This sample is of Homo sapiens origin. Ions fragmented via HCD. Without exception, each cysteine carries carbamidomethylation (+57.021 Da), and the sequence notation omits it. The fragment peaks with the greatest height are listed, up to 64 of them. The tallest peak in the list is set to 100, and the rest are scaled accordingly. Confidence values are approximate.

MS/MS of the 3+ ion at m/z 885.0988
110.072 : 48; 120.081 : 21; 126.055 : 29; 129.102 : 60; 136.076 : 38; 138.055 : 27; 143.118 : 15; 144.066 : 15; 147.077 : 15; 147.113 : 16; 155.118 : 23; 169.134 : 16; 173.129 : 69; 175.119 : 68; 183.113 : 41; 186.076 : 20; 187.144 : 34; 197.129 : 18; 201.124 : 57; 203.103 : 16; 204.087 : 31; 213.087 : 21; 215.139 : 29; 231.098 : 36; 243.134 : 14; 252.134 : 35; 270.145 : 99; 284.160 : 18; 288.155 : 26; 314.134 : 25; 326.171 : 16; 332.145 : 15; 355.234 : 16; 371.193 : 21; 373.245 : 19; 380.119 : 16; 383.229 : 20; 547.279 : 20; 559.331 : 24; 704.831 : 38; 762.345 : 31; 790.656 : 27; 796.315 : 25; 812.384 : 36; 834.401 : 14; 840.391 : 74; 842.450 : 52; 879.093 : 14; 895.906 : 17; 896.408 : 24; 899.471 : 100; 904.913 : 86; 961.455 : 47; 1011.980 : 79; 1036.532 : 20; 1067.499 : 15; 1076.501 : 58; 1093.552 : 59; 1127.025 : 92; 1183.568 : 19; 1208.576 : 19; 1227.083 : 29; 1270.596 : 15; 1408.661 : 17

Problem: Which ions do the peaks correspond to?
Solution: y1 at 175.12, y4 at 559.33, y7 at 842.45, y8 at 899.47, y9 at 1036.53, y10 at 1093.55, y10++ at 547.28, y11 at 1208.58, y13 at 1408.66, y13++ at 704.83, y14++ at 762.35, y16++ at 840.39, y17++ at 904.91, y18++ at 961.46, y19++ at 1011.98, y20++ at 1076.50, y21++ at 1127.03, y22++ at 1183.57, y23++ at 1227.08, y24++ at 1270.60, b2 at 201.12, b3 at 288.16, y17-H2O++ at 895.91, y17-NH3++ at 896.41, y20-H2O++ at 1067.50, b2-H2O at 183.11, b3-H2O at 270.15, b4-H2O at 383.23, a2 at 173.13, p-H2O+++ at 879.09, LT-CO internal at 187.14, LT-H2O internal at 197.13, TE-CO internal at 203.10, TE-H2O internal at 213.09, LT internal at 215.14, TE internal at 231.10, IE internal at 243.13, TET-H2O internal at 314.13, TET internal at 332.15, immonium H at 110.07

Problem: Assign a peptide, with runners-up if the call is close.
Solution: LSSLTETIEGVDAEDGHGPGEQQKR
Confidence: 99%